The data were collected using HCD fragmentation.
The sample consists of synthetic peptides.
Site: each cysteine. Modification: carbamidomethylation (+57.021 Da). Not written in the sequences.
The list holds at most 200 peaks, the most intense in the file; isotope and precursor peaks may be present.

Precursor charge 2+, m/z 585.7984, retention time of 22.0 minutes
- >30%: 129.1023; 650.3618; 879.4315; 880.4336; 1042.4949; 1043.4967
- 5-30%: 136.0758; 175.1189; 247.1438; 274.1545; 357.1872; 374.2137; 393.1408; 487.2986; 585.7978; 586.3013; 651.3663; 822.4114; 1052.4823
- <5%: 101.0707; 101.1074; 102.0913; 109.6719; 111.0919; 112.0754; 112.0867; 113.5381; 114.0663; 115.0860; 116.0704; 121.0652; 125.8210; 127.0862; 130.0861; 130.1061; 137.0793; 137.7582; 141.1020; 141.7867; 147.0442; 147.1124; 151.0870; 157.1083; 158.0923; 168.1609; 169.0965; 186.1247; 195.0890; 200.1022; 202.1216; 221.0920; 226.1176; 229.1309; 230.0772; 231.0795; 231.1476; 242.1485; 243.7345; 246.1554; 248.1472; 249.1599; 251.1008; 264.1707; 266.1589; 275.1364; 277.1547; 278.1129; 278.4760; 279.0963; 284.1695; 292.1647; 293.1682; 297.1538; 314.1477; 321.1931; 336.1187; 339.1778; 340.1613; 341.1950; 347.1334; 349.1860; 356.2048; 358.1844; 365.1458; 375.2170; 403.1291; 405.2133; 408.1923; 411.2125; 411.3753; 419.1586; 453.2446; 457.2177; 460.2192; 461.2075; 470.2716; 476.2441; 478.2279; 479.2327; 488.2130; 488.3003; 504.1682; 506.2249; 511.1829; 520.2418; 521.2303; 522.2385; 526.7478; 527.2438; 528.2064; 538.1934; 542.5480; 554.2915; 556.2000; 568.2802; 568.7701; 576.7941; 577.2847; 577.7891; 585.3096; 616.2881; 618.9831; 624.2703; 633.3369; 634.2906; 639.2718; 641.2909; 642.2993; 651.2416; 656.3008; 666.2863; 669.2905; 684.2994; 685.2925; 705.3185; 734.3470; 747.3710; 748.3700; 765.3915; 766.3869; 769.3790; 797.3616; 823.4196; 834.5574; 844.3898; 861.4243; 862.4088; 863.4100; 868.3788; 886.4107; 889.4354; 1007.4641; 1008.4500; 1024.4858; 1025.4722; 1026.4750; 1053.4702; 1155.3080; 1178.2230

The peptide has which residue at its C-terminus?
Arginine (R).

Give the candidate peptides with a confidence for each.
KYGGDYLQAR, probability 0.99

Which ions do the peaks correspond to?
101.0707: immonium Q | 101.1074: a1 | 112.0867: immonium R-NH3 | 136.0758: immonium Y | 137.0793: immonium Y M+1 | 157.1083: y1-H2O | 158.0923: y1-NH3 | 175.1189: y1 | 200.1022: internal-QA | 221.0920: internal-YG | 229.1309: y2-NH3 | 230.0772: internal-GGD | 231.0795: internal-GGD M+1 | 242.1485: internal-LQ | 246.1554: y2 | 249.1599: internal-YL-CO | 251.1008: internal-DY-CO | 264.1707: a2 | 274.1545: b2-H2O | 275.1364: b2-NH3 | 277.1547: internal-YL | 278.1129: internal-YGG | 279.0963: internal-DY | 292.1647: b2 | 293.1682: b2 M+1 | 321.1931: a3 | 336.1187: internal-GDY | 349.1860: b3 | 356.2048: y3-H2O | 357.1872: y3-NH3 | 374.2137: y3 | 375.2170: y3 M+1 | 393.1408: internal-YGGD | 405.2133: internal-YLQ | 470.2716: y4-NH3 | 487.2986: y4 | 488.3003: y4 M+1 | 520.2418: internal-DYLQ | 521.2303: b5 | 522.2385: b5 M+1 | 576.7941: parent-H2O(2+) | 577.2847: parent-NH3(2+) | 577.7891: parent-NH3(2+) M+1 | 585.7978: parent(2+) | 586.3013: parent(2+) M+1 | 633.3369: y5-NH3 | 650.3618: y5 | 651.3663: y5 M+1 | 656.3008: a6 | 666.2863: b6-H2O | 684.2994: b6 | 747.3710: y6-H2O | 748.3700: y6-NH3 | 765.3915: y6 | 822.4114: y7 | 823.4196: y7 M+1 | 861.4243: y8-H2O | 862.4088: y8-NH3 | 863.4100: y8-NH3 M+1 | 879.4315: y8 | 880.4336: y8 M+1 | 1024.4858: y9-H2O | 1025.4722: y9-NH3 | 1026.4750: y9-NH3 M+1 | 1042.4949: y9 | 1043.4967: y9 M+1

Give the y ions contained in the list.
y1, y2, y3, y4, y5, y6, y7, y8 and y9.

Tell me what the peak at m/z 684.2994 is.
For m/z 684.2994, the assignment is b6: the first 6 residues (KYGGDY), charge 1+.

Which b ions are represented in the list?
b2, b3, b5 and b6.

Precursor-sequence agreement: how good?
The calculated m/z is 585.7987, so the error is -0.6 ppm.